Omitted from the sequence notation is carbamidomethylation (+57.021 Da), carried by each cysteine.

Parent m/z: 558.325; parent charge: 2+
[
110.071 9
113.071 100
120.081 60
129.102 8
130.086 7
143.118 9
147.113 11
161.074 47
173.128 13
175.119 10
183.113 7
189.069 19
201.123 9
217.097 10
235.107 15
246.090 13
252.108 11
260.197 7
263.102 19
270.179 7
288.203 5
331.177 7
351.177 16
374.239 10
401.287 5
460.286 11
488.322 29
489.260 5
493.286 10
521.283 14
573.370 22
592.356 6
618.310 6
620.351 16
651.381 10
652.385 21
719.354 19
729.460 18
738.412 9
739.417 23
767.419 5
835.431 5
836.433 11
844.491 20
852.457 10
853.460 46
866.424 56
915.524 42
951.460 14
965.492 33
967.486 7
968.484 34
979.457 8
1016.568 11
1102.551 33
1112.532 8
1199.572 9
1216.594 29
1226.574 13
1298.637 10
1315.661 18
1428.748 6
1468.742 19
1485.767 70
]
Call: VTADGVIALTR (prob. 90%)
PTMs: none | Elemental formula: C48H86N14O16 | Matched intensity: 14% | Bond coverage: 7 of 10 | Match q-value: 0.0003 | Measured neutral mass: 1114.635 Da
Peak identities:
[
110.071 9 <unassigned>
113.071 100 <unassigned>
120.081 60 <unassigned>
129.102 8 <unassigned>
130.086 7 <unassigned>
143.118 9 <unassigned>
147.113 11 <unassigned>
161.074 47 <unassigned>
173.128 13 <a2+>
175.119 10 <y1+>
183.113 7 <b2-H2O+>
189.069 19 <unassigned>
201.123 9 <b2+>
217.097 10 <unassigned>
235.107 15 <unassigned>
246.090 13 <unassigned>
252.108 11 <unassigned>
260.197 7 <unassigned>
263.102 19 <unassigned>
270.179 7 <unassigned>
288.203 5 <unassigned>
331.177 7 <unassigned>
351.177 16 <unassigned>
374.239 10 <unassigned>
401.287 5 <unassigned>
460.286 11 <y4+>
488.322 29 <unassigned>
489.260 5 <unassigned>
493.286 10 <unassigned>
521.283 14 <unassigned>
573.370 22 <y5+>
592.356 6 <unassigned>
618.310 6 <unassigned>
620.351 16 <unassigned>
651.381 10 <unassigned>
652.385 21 <unassigned>
719.354 19 <unassigned>
729.460 18 <y7+>
738.412 9 <unassigned>
739.417 23 <unassigned>
767.419 5 <unassigned>
835.431 5 <unassigned>
836.433 11 <unassigned>
844.491 20 <y8+>
852.457 10 <unassigned>
853.460 46 <unassigned>
866.424 56 <unassigned>
915.524 42 <y9+>
951.460 14 <unassigned>
965.492 33 <unassigned>
967.486 7 <unassigned>
968.484 34 <unassigned>
979.457 8 <unassigned>
1016.568 11 <y10+>
1102.551 33 <unassigned>
1112.532 8 <unassigned>
1199.572 9 <unassigned>
1216.594 29 <unassigned>
1226.574 13 <unassigned>
1298.637 10 <unassigned>
1315.661 18 <unassigned>
1428.748 6 <unassigned>
1468.742 19 <unassigned>
1485.767 70 <unassigned>
]

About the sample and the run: The data also served to build spectral libraries for DIA and PRM assays of SARS-CoV-2 proteins. Digested with trypsin. Instrument | Orbitrap Fusion Lumos.